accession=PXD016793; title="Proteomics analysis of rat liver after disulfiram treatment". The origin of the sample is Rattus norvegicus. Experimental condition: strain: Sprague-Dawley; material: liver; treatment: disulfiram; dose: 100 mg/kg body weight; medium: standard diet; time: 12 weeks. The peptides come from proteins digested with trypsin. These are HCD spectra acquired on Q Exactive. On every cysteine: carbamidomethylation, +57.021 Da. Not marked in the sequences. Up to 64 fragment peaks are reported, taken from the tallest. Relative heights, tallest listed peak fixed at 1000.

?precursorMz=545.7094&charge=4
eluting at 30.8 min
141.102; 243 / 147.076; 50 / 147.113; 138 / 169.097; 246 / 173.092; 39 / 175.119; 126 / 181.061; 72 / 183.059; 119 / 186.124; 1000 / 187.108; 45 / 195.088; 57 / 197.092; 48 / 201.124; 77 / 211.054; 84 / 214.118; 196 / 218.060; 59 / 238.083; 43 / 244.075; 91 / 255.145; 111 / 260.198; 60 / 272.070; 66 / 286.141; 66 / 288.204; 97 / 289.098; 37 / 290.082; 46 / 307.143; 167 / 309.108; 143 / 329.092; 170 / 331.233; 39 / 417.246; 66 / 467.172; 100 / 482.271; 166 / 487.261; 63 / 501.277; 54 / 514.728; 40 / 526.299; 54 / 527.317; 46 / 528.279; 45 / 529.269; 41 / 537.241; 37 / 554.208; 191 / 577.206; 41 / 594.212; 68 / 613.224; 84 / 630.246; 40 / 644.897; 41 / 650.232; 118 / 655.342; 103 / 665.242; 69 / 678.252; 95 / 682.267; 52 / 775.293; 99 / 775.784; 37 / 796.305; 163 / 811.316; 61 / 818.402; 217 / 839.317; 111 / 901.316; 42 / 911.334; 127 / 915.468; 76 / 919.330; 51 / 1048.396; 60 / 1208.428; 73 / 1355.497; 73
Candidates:
1) NVECGAGHFCHDNQSCCK (almost certain)
Theoretical neutral mass: 2178.8088 Da
Precursor mass error: -0.1 ppm
Share of listed intensity explained: 48%
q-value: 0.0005
Source protein: Progranulin (Grn, P23785)
Protein's organism: Rattus norvegicus
Measured neutral mass: 2178.808 Da
Peptide ends: one end was not made by the enzyme
Explained peaks: 147.113 y(1) +K | 307.143 y(2) +C | 467.172 y(3) +C | 554.208 y(4) +S | 682.267 y(5) +Q | 796.305 y(6) +N | 911.334 y(7) +D | 1048.396 y(8) +H | 1208.428 y(9) +C | 1355.497 y(10) +F | 678.252 y(10)++ | 775.293 y(12)++ +GH | 839.317 y(14)++ +GA | 919.330 y(15)++ +C | 613.224 y(15)+++ | 214.118 b(2) +NV | 665.242 y(5)-NH3 | 197.092 b(2)-NH3 | 186.124 a(2) | 195.088 int GH | 218.060 int CG | 272.070 int EC-H2O | 289.098 int CGA | 290.082 int EC